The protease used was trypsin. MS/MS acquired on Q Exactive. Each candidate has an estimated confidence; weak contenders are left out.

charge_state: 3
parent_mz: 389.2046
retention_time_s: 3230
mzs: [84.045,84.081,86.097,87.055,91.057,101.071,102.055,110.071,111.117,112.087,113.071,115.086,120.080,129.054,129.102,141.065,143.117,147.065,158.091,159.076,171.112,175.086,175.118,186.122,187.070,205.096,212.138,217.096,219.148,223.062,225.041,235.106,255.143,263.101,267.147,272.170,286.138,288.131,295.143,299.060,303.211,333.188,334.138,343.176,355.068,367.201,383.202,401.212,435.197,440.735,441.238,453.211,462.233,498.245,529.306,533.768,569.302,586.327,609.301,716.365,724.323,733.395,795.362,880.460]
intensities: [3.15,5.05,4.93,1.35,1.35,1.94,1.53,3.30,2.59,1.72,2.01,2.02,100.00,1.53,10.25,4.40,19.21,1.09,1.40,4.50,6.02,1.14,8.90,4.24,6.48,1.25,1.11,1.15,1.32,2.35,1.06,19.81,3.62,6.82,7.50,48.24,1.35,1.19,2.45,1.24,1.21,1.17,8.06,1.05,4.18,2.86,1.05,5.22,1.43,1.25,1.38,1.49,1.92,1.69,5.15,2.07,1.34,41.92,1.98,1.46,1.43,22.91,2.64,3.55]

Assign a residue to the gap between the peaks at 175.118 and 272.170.
Subtraction gives 97.052, which matches the residue mass of proline (P) (97.053).

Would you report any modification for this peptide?
No modifications to list.

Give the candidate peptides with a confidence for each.
1. VADFFGKEPR - 0.99

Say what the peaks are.
immonium E-H2O = 84.045; immonium K-NH3 = 84.081; immonium E = 102.055; immonium R-NH3 = 112.087; immonium F = 120.080; a2 = 143.117; y1-NH3 = 158.091; int. AD-CO = 159.076; b2 = 171.112; y1 = 175.118; int. GK = 186.122; int. AD = 187.070; int. FG = 205.096; int. DF-CO = 235.106; y2-NH3 = 255.143; int. DF = 263.101; int. FF-CO = 267.147; y2 = 272.170; b3 = 286.138; int. FF = 295.143; int. FGK = 333.188; int. ADF = 334.138; y6++ = 367.201; b7++ = 383.202; y3 = 401.212; y7++ = 440.735; y7++ isotope = 441.238; int. FGKE = 462.233; y8++ = 498.245; y4 = 529.306; y9++ = 533.768; y5-NH3 = 569.302; y5 = 586.327; y6-NH3 = 716.365; y6 = 733.395; y7 = 880.460